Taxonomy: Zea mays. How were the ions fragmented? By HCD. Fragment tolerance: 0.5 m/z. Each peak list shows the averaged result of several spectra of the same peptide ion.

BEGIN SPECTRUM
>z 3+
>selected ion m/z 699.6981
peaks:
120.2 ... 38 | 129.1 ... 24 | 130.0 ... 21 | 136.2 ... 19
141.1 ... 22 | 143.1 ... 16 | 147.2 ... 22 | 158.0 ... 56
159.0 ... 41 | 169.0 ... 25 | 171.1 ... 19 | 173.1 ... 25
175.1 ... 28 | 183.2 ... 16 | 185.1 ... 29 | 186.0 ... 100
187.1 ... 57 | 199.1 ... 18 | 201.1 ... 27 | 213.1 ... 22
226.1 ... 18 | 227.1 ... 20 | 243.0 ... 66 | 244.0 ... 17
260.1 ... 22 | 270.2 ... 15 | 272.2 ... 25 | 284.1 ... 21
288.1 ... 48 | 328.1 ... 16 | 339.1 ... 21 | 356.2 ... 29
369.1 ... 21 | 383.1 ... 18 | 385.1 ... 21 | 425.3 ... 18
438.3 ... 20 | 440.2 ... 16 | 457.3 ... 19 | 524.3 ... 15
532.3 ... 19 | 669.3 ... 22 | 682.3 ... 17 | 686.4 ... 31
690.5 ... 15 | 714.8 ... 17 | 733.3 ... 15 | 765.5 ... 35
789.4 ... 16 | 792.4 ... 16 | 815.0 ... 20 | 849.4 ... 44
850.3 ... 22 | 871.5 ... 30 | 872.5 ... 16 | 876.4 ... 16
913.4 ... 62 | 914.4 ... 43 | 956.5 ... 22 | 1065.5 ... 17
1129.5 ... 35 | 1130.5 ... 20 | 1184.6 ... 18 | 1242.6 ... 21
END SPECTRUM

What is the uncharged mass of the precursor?
Applying (m/z − 1.00728) × 3 yields 2096.072 Da.

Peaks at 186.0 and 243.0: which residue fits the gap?
Observed difference: 57.0. Matching residue: glycine (G). Residue mass: 57.0.

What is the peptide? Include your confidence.
NAGLIVTWITDPM[Oxidation]HGNTIK
P(correct): 0.99

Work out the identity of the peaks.
b2 at 186.0, b3 at 243.0, y8 at 913.4, a2 at 158.0, y8 isotope at 914.4, immonium W at 159.0, y13²⁺ at 765.5, y10 at 1129.5, y15²⁺ at 871.5, b4 at 356.2, b2-NH3 at 169.0, y1-H2O at 129.1, y1 at 147.2, y17²⁺ at 956.5, y2 at 260.1, y6 or b7 at 669.3, y11 at 1242.6, b4-NH3 at 339.1, y14²⁺ at 815.0, y10 isotope at 1130.5, y4-H2O or y8²⁺ at 457.3, y5 at 532.3, b11 at 1184.6, b3-NH3 at 226.1, y12²⁺ or b13²⁺ at 714.8, a4 at 328.1

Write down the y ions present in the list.
y1, y2, y5, y8, y10, y11, y13, y14, y15 and y17.

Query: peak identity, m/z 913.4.
m/z 913.4 = y8; the last 8 residues (PMHGNTIK), charge 1+.